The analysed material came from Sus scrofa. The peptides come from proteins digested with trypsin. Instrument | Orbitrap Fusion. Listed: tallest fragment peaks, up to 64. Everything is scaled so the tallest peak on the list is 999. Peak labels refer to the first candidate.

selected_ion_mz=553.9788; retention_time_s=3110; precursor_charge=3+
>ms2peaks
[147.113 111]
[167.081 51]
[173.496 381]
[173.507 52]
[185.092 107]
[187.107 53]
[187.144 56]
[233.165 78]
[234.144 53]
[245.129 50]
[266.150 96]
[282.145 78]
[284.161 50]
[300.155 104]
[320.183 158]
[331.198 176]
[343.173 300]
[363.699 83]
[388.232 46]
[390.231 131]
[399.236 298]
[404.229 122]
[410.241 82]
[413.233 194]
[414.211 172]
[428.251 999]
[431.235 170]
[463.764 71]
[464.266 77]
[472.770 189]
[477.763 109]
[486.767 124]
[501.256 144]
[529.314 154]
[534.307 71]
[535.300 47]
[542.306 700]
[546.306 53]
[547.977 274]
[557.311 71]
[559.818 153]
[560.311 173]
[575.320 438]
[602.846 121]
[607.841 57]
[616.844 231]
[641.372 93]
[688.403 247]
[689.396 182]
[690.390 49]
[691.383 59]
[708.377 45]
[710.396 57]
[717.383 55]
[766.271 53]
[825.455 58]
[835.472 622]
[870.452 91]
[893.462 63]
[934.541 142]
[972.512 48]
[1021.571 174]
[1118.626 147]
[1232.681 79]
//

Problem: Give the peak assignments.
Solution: 147.113 y1, 234.144 y2, 331.198 y3, 428.251 y4, 575.320 y5, 688.403 y6, 835.472 y7, 934.541 y8, 1021.571 y9, 1118.626 y10, 559.818 y10 2+, 343.173 b3, 414.211 b4, 542.306 b5, 320.183 b6 2+, 363.699 b7 2+, 825.455 b8, 413.233 b8 2+, 486.767 b9 2+, 1232.681 b11, 616.844 b11 2+, 410.241 y4-H2O, 557.311 y5-H2O, 708.377 b7-H2O, 404.229 b8-H2O 2+, 477.763 b9-H2O 2+, 534.307 b10-H2O 2+, 607.841 b11-H2O 2+, 547.977 prec-H2O 3+, 167.081 internal PS-H2O, 185.092 internal PS, 187.107 internal SV, 245.129 internal FP, 266.150 internal PSV-H2O, 282.145 internal PPS, 284.161 internal PSV, 691.383 internal PSVFIF

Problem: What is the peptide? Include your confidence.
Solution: RADAKPSVFIFPPSK (prob. 99%)

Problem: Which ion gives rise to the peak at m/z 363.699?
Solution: The ion b7 2+ accounts for m/z 363.699: the first 7 residues (RADAKPS), charge 2+.

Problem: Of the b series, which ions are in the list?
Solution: b3, b4, b5, b6, b7, b8, b9 and b11.

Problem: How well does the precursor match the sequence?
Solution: The expected m/z is 553.9788, making the error +0.1 ppm.